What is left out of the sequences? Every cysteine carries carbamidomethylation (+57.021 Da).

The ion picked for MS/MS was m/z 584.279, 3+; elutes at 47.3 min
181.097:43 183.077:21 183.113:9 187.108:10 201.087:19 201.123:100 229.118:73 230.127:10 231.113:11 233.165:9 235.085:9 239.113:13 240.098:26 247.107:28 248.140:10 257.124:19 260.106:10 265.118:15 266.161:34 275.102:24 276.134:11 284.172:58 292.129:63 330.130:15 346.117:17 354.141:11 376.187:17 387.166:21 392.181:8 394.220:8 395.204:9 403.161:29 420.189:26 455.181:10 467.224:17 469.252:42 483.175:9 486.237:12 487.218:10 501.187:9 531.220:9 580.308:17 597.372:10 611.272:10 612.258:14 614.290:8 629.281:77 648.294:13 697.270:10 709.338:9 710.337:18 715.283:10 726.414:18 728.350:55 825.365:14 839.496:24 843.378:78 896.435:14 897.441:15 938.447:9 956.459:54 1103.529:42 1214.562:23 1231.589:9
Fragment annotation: y2 +HK at 284.172, y4 +GQ at 469.252, y5 +C at 629.281, y6 +V at 728.350, y7 +D at 843.378, y8 +L at 956.459, y9 +F at 1103.529, y10 +Q at 1231.589, b2 +VE at 229.118, b3 +Y at 392.181, b5 +QQ at 648.294, y2-18 at 266.161, y3-18 at 394.220, y3-17 at 395.204, y5-17 at 612.258, y7-18 at 825.365, y8-18 at 938.447, y10-17 at 1214.562, a2 at 201.123, internal-QF-28 at 248.140, internal-QQ at 257.124, internal-VC at 260.106, internal-QF at 276.134, internal-YQ at 292.129, internal-CGQ at 346.117, internal-FLD at 376.187, internal-YQQ at 420.189, internal-CGQH at 483.175
Suggested sequence: VEYQQFLDVCGQHK
Estimated confidence: secure, 99%
Alternatives: none close
Mods: only the fixed ones
Molecular formula: C77H115N21O24S
Calculated monoisotopic mass: 1749.8145 Da
Intensity explained: 62%
Bonds covered: 10 of 13
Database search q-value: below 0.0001
Protein match: Paraflagellar rod protein 2C (LMXM_16_1430, E9AQV6)
Protein positions: 445-458
Protein's organism: Leishmania mexicana
Observed mass: 1749.815 Da

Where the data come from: This one is from Leishmania mexicana MHOM/GT/2001/U1103. Proteins were subjected to digestion with trypsin. The fragmentation method was HCD, and the measurements were made on Q Exactive.